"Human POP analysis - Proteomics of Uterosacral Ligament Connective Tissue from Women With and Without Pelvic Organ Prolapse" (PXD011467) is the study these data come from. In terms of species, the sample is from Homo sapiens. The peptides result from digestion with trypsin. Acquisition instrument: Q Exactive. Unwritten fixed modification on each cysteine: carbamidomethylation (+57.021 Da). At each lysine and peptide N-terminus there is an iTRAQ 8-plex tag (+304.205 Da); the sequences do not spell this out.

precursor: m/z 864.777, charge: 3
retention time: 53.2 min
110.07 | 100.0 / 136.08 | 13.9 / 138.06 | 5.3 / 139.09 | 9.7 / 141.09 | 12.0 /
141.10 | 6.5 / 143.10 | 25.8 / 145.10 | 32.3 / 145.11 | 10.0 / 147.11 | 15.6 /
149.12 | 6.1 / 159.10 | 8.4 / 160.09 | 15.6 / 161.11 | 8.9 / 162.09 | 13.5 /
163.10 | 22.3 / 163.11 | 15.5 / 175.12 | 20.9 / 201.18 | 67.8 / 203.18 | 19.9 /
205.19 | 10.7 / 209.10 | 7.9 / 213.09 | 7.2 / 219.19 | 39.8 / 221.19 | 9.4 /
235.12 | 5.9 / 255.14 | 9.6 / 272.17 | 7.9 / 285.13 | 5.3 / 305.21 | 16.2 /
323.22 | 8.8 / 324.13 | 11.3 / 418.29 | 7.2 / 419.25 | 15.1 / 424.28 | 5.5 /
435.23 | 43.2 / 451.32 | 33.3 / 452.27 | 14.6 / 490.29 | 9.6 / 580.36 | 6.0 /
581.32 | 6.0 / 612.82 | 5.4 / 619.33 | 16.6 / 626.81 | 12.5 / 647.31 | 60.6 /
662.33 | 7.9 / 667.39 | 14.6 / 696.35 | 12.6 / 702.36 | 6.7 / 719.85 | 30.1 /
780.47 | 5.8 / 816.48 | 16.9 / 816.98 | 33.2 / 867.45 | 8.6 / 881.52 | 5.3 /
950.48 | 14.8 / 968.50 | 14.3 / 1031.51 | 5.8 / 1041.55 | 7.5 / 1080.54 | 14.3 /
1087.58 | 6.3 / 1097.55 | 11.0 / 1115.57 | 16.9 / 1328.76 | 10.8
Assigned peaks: 110.07 (Imm-H), 324.13 (internal HAD), 419.25 (b1), 451.32 (y1), 490.29 (b2), 580.36 (y2), 619.33 (b3), 626.81 (b8++), 662.33 (b9++), 667.39 (y3), 702.36 (b4-H2O), 719.85 (b10++), 780.47 (y4), 867.45 (b5), 881.52 (y5), 950.48 (b6-H2O), 968.50 (b6), 1041.55 (y6), 1097.55 (b7-H2O), 1115.57 (b7)
Sequence: NAETFTFHADICTLSEK (0.99)
Intensity explained: 33%; Bonds covered: 15 of 16; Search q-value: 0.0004; Species: Homo sapiens; Measured neutral mass: 2591.309 Da; Specificity: one end was not made by the enzyme